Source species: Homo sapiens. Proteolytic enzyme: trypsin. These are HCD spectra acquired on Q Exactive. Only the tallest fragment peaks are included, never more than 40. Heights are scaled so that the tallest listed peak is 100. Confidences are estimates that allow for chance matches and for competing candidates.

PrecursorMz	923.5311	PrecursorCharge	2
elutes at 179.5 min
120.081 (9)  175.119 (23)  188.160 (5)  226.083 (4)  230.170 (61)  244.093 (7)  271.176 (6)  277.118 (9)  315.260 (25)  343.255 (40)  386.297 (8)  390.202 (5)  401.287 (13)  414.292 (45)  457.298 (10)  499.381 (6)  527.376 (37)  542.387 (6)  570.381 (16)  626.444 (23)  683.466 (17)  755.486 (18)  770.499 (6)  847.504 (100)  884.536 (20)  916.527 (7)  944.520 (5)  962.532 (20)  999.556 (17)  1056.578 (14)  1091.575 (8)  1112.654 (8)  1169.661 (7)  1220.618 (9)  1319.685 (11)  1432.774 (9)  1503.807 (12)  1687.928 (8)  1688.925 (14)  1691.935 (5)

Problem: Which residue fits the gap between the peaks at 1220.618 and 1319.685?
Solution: That is a gap of 99.067, so it matches valine (V) (residue mass 99.068).

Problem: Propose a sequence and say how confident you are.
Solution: [TMT6plex]-LALVEEN[Deamidated]GIFELLR (confident, 99%)

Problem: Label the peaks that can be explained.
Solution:
- 847.504: y7
- 230.170: cleaved tag
- 414.292: b2
- 343.255: b1
- 527.376: b3
- 315.260: a1
- 626.444: b4
- 175.119: y1
- 962.532: y8
- 884.536: b6
- 755.486: b5
- 999.556: b7
- 1056.578: b8
- 401.287: y3
- 1503.807: y13
- 1319.685: y11
- 120.081: imm. F
- 277.118: int. FE
- 1220.618: y10
- 1432.774: y12
- 1091.575: y9
- 386.297: a2
- 1169.661: b9
- 499.381: a3
- 271.176: y2-NH3
- 944.520: y8-H2O
- 390.202: int. IFE